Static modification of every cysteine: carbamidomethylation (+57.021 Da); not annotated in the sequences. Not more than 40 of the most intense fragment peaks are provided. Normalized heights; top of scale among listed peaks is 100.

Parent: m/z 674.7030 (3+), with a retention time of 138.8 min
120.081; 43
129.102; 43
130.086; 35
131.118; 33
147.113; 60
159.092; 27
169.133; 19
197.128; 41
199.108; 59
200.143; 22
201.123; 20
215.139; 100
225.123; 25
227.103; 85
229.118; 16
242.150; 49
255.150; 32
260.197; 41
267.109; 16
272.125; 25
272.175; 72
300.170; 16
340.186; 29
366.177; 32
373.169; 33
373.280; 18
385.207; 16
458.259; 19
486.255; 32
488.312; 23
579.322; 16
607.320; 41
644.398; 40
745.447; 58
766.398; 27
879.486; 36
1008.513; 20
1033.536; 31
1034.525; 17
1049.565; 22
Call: IQVEHPVTEMITGVDLIK
Probability correct: 99%
PTMs: none
Molecular formula: C90H152N22O28S
Monoisotopic mass: 2021.0867 Da
Precursor error: +0.2 ppm
Backbone bonds with an ion: 9 of 17
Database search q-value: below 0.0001
Protein: Biotin carboxylase (accC, B4EX26)
Position in protein: 293-310
Species: Proteus mirabilis
Order taken from the database: I1-Q2, V3-H5, P6-E9, M10-I11, G13-V14
Fragment annotation:
129.102 y_1-H2O
130.086 y_1-NH3
147.113 y_1
225.123 b_2-NH3
242.150 b_2
260.197 y_2
272.125 int GVD
366.177 int VEH
373.169 int TGVD
373.280 y_3
385.207 int GVDL
488.312 y_4
579.322 a_5
607.320 b_5
644.398 y_6
745.447 y_7
1033.536 b_9

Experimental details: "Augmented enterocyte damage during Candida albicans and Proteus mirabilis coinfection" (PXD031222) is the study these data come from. The study's record names Candida albicans and Proteus mirabilis HI4320. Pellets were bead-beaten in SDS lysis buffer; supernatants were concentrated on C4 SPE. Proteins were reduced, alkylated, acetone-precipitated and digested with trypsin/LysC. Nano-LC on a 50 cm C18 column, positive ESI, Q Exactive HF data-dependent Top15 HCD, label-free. Sample details: strain: HI4320; medium: KBM cell culture medium; treatment: none (unconditioned medium); time: 5 h. The digestion used trypsin. MS used: Q Exactive HF.